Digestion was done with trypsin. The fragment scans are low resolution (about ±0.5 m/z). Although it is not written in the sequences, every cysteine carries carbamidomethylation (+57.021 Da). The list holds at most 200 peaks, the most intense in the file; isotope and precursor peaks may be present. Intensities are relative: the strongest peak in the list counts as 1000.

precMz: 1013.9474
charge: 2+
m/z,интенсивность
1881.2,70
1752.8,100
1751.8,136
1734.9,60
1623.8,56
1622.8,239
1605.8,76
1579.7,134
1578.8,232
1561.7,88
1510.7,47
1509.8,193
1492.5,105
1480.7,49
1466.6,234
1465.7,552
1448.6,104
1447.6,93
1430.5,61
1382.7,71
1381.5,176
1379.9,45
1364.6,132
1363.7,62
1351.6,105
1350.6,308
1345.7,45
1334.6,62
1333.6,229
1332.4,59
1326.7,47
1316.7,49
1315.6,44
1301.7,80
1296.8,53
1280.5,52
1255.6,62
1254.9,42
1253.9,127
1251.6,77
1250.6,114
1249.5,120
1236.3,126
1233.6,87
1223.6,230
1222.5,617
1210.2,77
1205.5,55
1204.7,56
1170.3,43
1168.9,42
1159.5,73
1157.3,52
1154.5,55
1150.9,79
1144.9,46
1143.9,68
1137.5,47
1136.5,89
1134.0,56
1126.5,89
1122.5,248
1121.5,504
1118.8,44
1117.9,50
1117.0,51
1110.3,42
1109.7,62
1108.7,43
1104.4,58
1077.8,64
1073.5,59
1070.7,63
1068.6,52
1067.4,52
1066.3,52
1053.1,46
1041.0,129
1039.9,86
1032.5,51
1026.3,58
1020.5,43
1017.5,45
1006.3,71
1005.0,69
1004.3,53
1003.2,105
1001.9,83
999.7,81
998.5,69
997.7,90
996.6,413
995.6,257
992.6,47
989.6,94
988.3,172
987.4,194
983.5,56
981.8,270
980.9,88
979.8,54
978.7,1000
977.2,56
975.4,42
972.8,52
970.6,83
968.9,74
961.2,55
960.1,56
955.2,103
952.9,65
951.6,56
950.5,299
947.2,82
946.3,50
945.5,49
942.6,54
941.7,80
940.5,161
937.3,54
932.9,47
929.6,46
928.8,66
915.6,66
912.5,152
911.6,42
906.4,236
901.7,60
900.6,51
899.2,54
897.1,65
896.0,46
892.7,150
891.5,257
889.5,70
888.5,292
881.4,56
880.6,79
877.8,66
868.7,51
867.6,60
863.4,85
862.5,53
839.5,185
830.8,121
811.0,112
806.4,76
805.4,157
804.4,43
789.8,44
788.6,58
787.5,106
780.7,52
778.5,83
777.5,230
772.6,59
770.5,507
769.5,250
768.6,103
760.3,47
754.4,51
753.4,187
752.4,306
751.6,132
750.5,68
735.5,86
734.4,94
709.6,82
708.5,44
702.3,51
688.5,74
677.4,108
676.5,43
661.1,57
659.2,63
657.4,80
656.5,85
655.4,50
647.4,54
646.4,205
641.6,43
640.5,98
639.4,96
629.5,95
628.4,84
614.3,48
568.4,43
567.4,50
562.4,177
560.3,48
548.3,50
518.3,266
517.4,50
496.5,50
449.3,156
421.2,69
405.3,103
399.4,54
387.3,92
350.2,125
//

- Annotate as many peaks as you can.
  b3 = 350.2 | y3 = 405.3 | a4 = 421.2 | b4 = 449.3 | y4 = 518.3 | b5 = 562.4 | y5 = 646.4 | y5+i = 647.4 | b6 = 677.4 | y6 = 777.5 | y6+i = 778.5 | b7 = 805.4 | b7+i = 806.4 | y14(2+) = 839.5 | y7 = 891.5 | b8 = 906.4 | y16(2+) = 978.7 | y9 = 1121.5 | y9+i = 1122.5 | b10 = 1136.5 | b10+i = 1137.5 | y10 = 1222.5 | y10+i = 1223.6 | b11-NH3 = 1233.6 | y11-NH3 = 1333.6 | y11-NH3+i = 1334.6 | y11 = 1350.6 | y11+i = 1351.6 | b12-H2O = 1363.7 | b12-NH3 = 1364.6 | b12 = 1381.5 | b12+i = 1382.7 | y12-H2O = 1447.6 | y12-NH3 = 1448.6 | y12 = 1465.7 | y12+i = 1466.6 | b13-NH3 = 1492.5 | b13 = 1509.8 | b13+i = 1510.7 | y13-NH3 = 1561.7 | y13 = 1578.8 | y13+i = 1579.7 | b14 = 1622.8 | b14+i = 1623.8 | b15 = 1751.8 | b15+i = 1752.8

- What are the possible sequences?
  {"AYDVLDQTDDNMQLEEK": "near certain"}